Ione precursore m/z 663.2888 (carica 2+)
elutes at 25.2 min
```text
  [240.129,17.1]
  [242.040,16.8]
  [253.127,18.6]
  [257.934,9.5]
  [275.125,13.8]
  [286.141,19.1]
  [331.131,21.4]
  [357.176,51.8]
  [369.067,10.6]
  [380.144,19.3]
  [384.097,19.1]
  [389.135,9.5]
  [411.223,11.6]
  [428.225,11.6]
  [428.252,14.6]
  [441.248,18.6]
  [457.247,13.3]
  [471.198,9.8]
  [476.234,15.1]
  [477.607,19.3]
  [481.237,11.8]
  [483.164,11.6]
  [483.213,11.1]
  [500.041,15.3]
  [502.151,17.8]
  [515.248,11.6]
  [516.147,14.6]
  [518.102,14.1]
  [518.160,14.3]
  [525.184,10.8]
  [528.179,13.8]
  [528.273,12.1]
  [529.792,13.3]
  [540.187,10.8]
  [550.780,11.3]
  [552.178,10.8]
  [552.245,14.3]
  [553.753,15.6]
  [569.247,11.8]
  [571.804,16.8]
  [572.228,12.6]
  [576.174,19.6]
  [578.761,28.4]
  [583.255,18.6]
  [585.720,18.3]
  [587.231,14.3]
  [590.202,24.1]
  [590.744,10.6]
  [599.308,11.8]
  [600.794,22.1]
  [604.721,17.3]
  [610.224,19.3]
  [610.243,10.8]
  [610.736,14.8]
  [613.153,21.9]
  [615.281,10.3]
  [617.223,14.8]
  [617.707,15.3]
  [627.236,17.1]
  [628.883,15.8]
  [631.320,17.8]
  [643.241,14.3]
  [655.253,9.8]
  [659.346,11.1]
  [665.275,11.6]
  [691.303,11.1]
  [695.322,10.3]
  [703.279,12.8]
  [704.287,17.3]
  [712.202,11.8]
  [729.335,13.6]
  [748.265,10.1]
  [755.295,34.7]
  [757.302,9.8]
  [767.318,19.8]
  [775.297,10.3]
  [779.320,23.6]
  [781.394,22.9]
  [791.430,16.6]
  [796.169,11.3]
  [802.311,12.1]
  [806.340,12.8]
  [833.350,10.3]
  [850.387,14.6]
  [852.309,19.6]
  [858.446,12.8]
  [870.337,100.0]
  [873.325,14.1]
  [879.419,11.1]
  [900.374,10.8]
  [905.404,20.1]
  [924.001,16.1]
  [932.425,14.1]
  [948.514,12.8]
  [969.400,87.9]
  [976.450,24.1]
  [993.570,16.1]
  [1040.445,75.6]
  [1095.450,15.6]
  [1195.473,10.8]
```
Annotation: 569.247 = y(5), 755.295 = y(7), 870.337 = y(8), 969.400 = y(9), 1040.445 = y(10), 286.141 = b(3), 357.176 = b(4), 806.340 = y(8)-CH4SO, 852.309 = y(8)-H2O, 905.404 = y(9)-CH4SO, 976.450 = y(10)-CH4SO
Best candidate: GDIAVDDASM[Oxidation]MKG
Chance of being right: 0.45
Other candidates: GDIAVDDASMM[Oxidation]KG - 0.40
Localization is not certain.
Observed mass: 1324.563 Da

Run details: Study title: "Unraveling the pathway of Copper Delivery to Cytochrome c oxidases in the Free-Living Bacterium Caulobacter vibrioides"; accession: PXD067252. Origin (species): Caulobacter vibrioides NA1000. Sample details: strain: NA1000; material: whole cells. Proteolysis: trypsin. Mass spectrometer: timsTOF Pro.